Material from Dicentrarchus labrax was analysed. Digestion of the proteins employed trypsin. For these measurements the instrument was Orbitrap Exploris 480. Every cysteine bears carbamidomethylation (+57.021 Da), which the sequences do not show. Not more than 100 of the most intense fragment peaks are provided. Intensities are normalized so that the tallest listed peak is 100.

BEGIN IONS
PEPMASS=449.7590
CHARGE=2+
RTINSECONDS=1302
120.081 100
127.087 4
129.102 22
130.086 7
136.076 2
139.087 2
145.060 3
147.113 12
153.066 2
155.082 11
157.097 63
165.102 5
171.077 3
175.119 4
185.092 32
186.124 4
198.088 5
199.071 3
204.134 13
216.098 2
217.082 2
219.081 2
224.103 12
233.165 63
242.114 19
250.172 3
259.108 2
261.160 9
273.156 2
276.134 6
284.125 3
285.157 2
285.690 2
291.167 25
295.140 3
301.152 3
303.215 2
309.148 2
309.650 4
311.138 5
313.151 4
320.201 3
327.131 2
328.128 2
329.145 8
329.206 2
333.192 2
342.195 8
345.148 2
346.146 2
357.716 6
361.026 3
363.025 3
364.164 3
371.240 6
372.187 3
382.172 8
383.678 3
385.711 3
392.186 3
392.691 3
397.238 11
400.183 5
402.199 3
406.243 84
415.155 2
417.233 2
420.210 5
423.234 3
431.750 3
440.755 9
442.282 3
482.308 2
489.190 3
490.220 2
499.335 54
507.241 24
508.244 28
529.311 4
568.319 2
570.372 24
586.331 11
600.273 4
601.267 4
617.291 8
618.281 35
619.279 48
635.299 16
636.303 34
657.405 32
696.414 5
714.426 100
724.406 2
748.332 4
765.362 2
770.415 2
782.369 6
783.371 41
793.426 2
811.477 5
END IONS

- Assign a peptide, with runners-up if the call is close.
  1. SPGSAPVRK, 99%

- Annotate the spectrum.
  127.087 -> internal PG-CO, 129.102 -> y1-H2O, 130.086 -> y1-NH3, 145.060 -> internal GS, 147.113 -> y1, 155.082 -> internal PG, 157.097 -> a2, 185.092 -> b2, 198.088 -> internal GSA-H2O, 216.098 -> internal GSA, 224.103 -> b3-H2O, 242.114 -> b3, 250.172 -> y4^2, 285.690 -> y5^2, 301.152 -> a4, 303.215 -> y2, 311.138 -> b4-H2O, 313.151 -> internal PGSA, 320.201 -> y6-H2O^2, 329.145 -> b4, 329.206 -> y6^2, 357.716 -> y7^2, 372.187 -> a5, 382.172 -> b5-H2O, 397.238 -> y8-H2O^2, 400.183 -> b5, 406.243 -> y8^2, 440.755 -> precursor-H2O^2, 482.308 -> y4-NH3, 499.335 -> y4, 570.372 -> y5, 657.405 -> y6, 696.414 -> y7-H2O, 714.426 -> y7, 811.477 -> y8

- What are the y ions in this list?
  y1, y2, y4, y5, y6, y7 and y8.